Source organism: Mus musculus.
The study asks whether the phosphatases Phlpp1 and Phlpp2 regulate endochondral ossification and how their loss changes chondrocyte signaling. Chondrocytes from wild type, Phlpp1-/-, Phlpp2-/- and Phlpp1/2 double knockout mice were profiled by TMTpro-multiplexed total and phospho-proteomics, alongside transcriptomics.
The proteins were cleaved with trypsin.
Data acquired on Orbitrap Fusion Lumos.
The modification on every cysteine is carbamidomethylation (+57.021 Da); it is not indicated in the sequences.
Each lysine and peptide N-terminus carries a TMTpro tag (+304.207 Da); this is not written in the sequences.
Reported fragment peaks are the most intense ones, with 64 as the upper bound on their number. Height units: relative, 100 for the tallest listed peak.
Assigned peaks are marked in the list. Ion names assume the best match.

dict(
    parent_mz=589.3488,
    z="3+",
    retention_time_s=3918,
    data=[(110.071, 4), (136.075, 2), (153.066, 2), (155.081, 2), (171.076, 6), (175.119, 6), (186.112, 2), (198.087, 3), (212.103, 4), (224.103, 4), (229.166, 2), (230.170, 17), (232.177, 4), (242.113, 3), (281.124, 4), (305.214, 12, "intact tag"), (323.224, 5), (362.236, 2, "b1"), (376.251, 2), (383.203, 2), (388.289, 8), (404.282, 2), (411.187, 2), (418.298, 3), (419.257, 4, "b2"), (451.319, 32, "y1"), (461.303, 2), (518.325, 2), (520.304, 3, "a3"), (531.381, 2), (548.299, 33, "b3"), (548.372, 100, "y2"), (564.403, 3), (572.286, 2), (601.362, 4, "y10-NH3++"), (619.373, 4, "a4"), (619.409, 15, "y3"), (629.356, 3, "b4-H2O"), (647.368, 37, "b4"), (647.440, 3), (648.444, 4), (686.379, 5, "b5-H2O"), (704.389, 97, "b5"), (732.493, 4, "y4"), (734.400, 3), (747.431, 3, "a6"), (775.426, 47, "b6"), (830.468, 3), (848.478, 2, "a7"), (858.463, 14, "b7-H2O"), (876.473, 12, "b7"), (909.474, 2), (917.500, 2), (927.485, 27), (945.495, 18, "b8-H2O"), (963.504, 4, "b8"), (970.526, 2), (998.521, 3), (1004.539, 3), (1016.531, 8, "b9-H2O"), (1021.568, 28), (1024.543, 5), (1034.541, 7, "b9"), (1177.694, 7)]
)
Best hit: GGEVGATSALAPK
Estimated probability: 99%
Formula: C65[13C]14H134N16[15N]4O24
Error: +0.8 ppm
Matched intensity: 71%
Bond coverage: 12 of 12
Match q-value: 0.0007
Protein match: Large ribosomal subunit protein uL11 (Rpl12, P35979)
Peptide ends: one end was not made by the enzyme
Residues whose order the peaks leave open: none